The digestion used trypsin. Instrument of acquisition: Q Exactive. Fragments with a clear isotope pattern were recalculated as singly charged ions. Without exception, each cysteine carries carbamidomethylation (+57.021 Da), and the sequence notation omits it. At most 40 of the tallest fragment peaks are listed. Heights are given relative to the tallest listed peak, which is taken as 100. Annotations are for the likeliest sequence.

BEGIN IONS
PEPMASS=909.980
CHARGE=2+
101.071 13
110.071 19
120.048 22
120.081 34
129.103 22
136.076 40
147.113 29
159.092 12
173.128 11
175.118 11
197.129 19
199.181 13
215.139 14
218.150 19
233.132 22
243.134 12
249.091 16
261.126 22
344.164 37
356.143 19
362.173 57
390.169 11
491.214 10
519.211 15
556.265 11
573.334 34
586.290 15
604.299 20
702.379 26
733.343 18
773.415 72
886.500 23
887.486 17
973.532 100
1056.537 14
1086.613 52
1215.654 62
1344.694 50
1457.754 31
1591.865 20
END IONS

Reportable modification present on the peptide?
Yes. What should be reported: oxidation on M3.

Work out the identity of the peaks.
147.113 [y1 +K], 218.150 [y2 +A], 573.334 [y5 +NQL], 702.379 [y6 +E], 773.415 [y7 +A], 886.500 [y8 +L], 973.532 [y9 +S], 1086.613 [y10 +L], 1215.654 [y11 +E], 1344.694 [y12 +E], 215.139 [b2 +LT], 362.173 [b3 +M[+15.9949]], 604.299 [b5 +LE], 733.343 [b6 +E], 129.103 [y1-H2O], 197.129 [b2-H2O], 344.164 [b3-H2O], 586.290 [b5-H2O], 233.132 [M[+15.9949]L-CO internal], 243.134 [LE internal], 249.091 [TM[+15.9949] internal], 261.126 [M[+15.9949]L internal], 390.169 [M[+15.9949]LE internal], 491.214 [TM[+15.9949]LE internal], 519.211 [M[+15.9949]LEE internal], 101.071 [imm Q]

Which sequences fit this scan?
LTM[+15.9949]LEELSLAENQLAK
Assignment confidence: 99%

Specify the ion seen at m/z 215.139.
m/z 215.139 is identified as b2, representing the first 2 residues (LT), charge 1+.

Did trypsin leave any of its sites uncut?
None were missed.

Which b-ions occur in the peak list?
b2, b3, b5 and b6.